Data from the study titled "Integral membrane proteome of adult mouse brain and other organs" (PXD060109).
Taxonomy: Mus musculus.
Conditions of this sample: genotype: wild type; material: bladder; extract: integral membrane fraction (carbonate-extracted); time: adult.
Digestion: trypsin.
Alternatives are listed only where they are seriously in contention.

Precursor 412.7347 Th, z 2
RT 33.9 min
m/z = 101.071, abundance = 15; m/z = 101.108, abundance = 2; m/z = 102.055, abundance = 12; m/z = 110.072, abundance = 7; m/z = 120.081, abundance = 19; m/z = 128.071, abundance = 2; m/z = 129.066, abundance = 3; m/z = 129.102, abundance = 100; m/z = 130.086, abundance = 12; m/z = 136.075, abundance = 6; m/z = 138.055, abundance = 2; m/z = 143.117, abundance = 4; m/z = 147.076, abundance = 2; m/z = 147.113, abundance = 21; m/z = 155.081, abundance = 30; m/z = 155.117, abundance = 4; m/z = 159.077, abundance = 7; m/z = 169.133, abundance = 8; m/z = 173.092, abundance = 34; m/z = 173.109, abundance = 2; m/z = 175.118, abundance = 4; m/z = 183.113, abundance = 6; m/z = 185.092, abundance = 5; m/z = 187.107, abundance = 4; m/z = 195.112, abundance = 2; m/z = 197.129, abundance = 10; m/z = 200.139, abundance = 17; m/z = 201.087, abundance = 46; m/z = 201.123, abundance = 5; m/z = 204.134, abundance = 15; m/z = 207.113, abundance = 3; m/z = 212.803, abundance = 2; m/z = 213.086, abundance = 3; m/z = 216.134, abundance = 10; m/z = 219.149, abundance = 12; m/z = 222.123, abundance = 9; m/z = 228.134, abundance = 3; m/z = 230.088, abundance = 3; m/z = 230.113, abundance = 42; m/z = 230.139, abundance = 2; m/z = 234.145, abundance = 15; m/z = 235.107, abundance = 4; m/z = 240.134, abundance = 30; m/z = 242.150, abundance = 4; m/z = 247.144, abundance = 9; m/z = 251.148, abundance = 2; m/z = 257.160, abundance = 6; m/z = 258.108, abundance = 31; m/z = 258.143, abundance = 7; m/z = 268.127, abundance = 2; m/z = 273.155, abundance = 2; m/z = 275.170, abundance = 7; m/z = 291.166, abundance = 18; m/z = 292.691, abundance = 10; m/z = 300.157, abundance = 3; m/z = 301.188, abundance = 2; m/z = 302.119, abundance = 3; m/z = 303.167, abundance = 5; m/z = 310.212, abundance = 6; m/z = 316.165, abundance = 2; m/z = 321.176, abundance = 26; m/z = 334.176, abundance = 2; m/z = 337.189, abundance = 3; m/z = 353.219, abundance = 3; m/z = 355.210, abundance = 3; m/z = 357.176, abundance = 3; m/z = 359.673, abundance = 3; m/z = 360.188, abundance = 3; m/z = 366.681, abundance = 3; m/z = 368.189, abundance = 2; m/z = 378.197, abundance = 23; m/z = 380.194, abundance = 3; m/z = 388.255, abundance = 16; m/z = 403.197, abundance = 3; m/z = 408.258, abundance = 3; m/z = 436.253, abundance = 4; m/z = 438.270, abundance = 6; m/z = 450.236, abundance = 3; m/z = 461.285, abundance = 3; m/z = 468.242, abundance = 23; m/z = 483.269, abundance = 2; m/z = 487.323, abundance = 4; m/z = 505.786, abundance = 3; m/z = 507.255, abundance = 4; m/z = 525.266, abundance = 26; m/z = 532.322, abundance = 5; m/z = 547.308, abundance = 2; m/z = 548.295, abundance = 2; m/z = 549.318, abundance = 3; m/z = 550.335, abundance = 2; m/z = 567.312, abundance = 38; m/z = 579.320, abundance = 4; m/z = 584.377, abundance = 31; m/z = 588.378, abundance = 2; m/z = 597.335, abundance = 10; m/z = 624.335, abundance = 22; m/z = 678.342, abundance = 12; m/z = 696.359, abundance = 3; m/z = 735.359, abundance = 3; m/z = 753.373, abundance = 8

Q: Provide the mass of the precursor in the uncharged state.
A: The neutral mass is 823.455 Da, from (m/z − 1.00728) × 2.

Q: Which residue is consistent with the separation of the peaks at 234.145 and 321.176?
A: The distance between the peaks is 87.031, which fits the residue mass of serine (S), 87.032.

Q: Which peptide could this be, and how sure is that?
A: TVRFSSK
How sure: high, 95%

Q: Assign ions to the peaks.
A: immonium K 101.108, immonium F 120.081, y1-H2O 129.102, y1-NH3 130.086, y1 147.113, b2-H2O 183.113, b2 201.123, y2-H2O 216.134, y2 234.145, y3-H2O 303.167, y3 321.176, y4-H2O 450.236, y4 468.242

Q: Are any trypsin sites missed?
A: Yes, 1; the enzyme did not cut after R3.

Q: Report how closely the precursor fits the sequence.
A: Theory gives m/z 412.7349; the error is then -0.4 ppm.

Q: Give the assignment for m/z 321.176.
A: m/z 321.176, ion y3, the last 3 residues (SSK), charge 1+.